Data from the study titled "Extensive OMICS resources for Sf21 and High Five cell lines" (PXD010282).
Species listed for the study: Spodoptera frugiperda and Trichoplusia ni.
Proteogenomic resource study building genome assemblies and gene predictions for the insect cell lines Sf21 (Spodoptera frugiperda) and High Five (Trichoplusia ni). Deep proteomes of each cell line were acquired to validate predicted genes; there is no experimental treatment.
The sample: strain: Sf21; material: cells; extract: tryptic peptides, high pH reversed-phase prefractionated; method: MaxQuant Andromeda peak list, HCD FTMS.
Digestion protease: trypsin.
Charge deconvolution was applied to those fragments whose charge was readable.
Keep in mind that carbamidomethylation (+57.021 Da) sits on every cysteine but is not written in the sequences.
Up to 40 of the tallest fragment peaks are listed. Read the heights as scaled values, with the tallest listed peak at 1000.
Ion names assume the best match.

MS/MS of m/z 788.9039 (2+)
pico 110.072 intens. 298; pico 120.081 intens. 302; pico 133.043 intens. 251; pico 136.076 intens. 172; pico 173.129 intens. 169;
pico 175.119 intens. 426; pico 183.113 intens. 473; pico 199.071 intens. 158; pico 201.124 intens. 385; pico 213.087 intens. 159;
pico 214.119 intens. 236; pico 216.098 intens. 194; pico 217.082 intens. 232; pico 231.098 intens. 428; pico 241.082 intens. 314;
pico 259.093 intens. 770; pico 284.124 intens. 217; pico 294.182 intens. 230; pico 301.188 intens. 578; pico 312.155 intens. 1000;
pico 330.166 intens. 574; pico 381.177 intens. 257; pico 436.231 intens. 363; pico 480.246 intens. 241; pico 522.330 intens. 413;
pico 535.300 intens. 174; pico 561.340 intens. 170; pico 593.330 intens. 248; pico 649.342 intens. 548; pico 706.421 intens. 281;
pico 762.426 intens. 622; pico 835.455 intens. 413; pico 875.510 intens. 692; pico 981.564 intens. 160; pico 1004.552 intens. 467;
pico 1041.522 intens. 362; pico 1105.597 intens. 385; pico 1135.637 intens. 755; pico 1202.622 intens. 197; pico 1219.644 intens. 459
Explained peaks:
175.119,y1 +R
436.231,y3 +FN
535.300,y4 +V
649.342,y5 +N
762.426,y6 +L
875.510,y7 +L
1004.552,y8 +E
1105.597,y9 +T
1219.644,y10 +N
259.093,b2 +EE
1202.622,y10-NH3
241.082,b2-H2O
231.098,a2
330.166,a3
214.119,internal-VN
216.098,internal-NT
120.081,immonium F
Candidate sequences: {"EEVNTELLNVFNR": 0.99}
Precursor error: +2.5 ppm | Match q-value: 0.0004 | Precursor neutral mass: 1575.793 Da | Stretches of unproven order: F11-N12